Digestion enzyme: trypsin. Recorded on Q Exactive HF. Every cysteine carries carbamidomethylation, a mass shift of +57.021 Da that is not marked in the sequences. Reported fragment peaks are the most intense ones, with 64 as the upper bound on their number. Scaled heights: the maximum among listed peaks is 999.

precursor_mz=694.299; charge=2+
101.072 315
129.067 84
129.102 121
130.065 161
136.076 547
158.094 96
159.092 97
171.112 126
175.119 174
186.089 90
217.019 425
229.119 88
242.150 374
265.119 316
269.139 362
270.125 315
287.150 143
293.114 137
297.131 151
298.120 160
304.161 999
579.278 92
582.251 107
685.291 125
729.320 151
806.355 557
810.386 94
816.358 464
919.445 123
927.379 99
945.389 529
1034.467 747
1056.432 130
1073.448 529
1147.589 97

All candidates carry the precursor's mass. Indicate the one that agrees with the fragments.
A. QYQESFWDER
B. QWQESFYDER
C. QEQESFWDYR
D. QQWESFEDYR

Best fit: B
b and y ions matched in the spectrum: 2 for A, 8 for B, 1 for C and 6 for D.

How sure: 99%
Fragment annotation: y(1) = 175.119; y(2) = 304.161; y(4) = 582.251; y(5) = 729.320; y(6) = 816.358; y(7) = 945.389; y(8) = 1073.448; b(6) = 806.355; y(1)-NH3 = 158.094; y(7)-H2O = 927.379; y(8)-NH3 = 1056.432; b(2)-H2O = 297.131; b(2)-NH3 = 298.120; a(1) = 101.072; a(2) = 287.150; parent-H2O++ = 685.291; imm Y = 136.076; imm W = 159.092